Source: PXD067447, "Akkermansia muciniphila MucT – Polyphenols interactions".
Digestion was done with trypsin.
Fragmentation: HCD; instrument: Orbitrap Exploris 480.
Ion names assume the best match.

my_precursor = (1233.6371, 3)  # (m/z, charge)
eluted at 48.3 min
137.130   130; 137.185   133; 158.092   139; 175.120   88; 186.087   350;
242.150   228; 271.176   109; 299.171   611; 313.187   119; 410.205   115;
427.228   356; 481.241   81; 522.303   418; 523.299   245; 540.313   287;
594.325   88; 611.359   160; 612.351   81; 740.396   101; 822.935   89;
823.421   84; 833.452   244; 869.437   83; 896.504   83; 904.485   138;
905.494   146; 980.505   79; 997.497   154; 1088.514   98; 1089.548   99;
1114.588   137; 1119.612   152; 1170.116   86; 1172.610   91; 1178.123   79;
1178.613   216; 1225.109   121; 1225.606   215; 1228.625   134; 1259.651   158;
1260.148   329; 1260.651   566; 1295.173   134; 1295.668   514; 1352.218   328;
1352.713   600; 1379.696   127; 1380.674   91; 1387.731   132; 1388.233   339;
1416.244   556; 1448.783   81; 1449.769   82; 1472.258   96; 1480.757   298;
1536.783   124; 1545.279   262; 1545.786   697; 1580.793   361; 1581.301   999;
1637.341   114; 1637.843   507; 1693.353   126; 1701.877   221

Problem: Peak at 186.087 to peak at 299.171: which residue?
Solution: The gap comes to 113.084. The residue that fits is leucine or isoleucine (L/I), residue mass 113.084.

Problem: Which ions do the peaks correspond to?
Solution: y1 +R = 175.12, y4 +SFI = 522.30, y7 +PVD = 833.45, y8 +A = 904.49, y10 +SK = 1119.61, y13 +TEV = 1448.78, y21(2+) = 1178.12, y22(2+) +Y = 1259.65, y23(2+) +A = 1295.17, b2 +NA = 186.09, b3 +L = 299.17, b4 +Q = 427.23, b5 +L = 540.31, b6 +A = 611.36, b7 +E = 740.40, b8 +E = 869.44, b10 +GA = 997.50, b4-NH3 = 410.21, b6-NH3 = 594.33, b30-NH3(2+) = 1580.79, a2 = 158.09, a3 = 271.18, int(GAL) = 242.15, int(ALQ) = 313.19, y8+i = 905.49, y22(2+)+i = 1260.15, y22(2+)+2i = 1260.65, b30-NH3(2+)+i = 1581.30

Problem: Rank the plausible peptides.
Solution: NALQLAEEGALAYQSSFDLTKTEVSKAPVDSFIR
Assignment confidence: firm

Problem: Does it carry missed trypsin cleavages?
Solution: The count is 2, after K21 and K26.

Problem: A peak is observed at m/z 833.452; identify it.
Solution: mz=833.452; ion=y7; description=the last 7 residues (PVDSFIR), charge 1+

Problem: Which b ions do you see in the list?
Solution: b2, b3, b4, b5, b6, b7, b8 and b10.

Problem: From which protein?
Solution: Ankyrin (Amuc_1063, B2UR04), residues 215 to 248.